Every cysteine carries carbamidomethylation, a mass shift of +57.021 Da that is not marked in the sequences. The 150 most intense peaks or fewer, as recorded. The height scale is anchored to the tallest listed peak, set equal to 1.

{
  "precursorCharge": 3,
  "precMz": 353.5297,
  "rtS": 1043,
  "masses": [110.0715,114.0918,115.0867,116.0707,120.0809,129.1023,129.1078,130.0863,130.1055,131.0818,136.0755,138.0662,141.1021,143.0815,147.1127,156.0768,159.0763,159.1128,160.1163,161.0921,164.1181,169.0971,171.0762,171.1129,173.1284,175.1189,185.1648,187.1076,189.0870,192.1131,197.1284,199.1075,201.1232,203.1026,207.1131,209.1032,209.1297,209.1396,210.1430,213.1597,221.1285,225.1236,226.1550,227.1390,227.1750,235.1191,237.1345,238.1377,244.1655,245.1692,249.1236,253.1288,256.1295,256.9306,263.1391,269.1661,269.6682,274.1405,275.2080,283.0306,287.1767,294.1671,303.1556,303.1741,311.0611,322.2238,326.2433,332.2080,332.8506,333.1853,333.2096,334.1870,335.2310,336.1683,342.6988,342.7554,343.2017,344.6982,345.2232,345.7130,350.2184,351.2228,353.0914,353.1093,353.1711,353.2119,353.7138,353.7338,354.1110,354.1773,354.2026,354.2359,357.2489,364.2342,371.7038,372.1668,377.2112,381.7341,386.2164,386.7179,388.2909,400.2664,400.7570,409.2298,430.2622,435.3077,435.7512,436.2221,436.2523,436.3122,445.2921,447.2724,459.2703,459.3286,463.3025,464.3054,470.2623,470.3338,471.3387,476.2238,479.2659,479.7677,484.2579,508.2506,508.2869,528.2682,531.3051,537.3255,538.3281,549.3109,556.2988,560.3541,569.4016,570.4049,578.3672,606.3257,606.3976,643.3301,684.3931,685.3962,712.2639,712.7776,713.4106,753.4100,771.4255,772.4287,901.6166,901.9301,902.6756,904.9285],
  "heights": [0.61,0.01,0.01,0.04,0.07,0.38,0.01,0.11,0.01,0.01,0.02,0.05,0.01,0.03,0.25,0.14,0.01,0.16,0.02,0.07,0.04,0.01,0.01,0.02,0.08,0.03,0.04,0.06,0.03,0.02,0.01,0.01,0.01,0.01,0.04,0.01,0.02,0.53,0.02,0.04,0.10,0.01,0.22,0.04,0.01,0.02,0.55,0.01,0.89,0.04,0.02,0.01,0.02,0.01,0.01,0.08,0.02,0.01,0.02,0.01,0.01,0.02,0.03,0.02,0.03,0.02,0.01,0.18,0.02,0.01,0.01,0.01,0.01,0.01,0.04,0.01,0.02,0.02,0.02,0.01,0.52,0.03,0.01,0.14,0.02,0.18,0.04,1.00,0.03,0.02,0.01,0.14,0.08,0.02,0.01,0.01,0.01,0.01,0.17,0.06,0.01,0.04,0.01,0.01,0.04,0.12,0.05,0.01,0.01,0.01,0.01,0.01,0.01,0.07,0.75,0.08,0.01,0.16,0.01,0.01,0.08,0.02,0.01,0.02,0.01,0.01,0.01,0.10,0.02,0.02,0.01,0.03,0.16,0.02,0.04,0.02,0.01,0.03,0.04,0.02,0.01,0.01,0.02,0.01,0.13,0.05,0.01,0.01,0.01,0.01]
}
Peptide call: TSVSFHRPK [secure, 99%]
Elemental formula: C47H75N15O13; Precursor error: +0.4 ppm; Explained intensity: 36%; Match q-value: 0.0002; Protein match: 60s ribosomal protein l25 (A0A0F7SFU4); Protein positions: 41-49; Neutral mass: 1057.567 Da; Residues whose order the peaks leave open: none
Assigned peaks: 244.1655: y2; 110.0715: H immonium; 129.1023: y1-H2O; 147.1127: y1; 226.1550: y2-H2O; 386.2164: y6 2+; 771.4255: y6; 130.0863: y1-NH3; 537.3255: y4; 479.2659: y8 2+; 269.1661: y4 2+; 161.0921: a2; 120.0809: F immonium; 386.7179: y6 2+ isotope; 435.7512: y7 2+; 772.4287: y6 isotope; 684.3931: y5; 400.2664: y3; 245.1692: y2 isotope; 342.6988: y5 2+; 227.1390: y2-NH3; 189.0870: b2; 256.1295: int(SVS-H2O); 343.2017: y5 2+ isotope; 479.7677: y8 2+ isotope; 538.3281: y4 isotope; 269.6682: y4 2+ isotope; 685.3962: y5 isotope; 334.1870: y5-NH3 2+; 470.2623: y8-H2O 2+; 528.2682: int(SFHR); 436.2523: y7 2+ isotope; 377.2112: y6-H2O 2+; 171.0762: b2-H2O; 372.1668: int(SFH); 274.1405: int(SVS); 753.4100: y6-H2O; 130.1055: y1-H2O isotope

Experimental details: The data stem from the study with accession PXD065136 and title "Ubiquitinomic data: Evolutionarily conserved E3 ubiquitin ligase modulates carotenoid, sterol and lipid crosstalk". Sample: Phaffia rhodozyma. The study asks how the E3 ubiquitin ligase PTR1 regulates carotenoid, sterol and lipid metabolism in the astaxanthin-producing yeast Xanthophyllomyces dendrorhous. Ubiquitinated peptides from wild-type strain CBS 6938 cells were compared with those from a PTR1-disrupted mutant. Sample conditions: strain: CBS 6938; material: cells; time: 12 h culture; extract: K-ε-GG ubiquitin remnant peptide enrichment. Digestion protease: trypsin. Spectra were acquired by HCD fragmentation; the instrument was Q Exactive HF-X.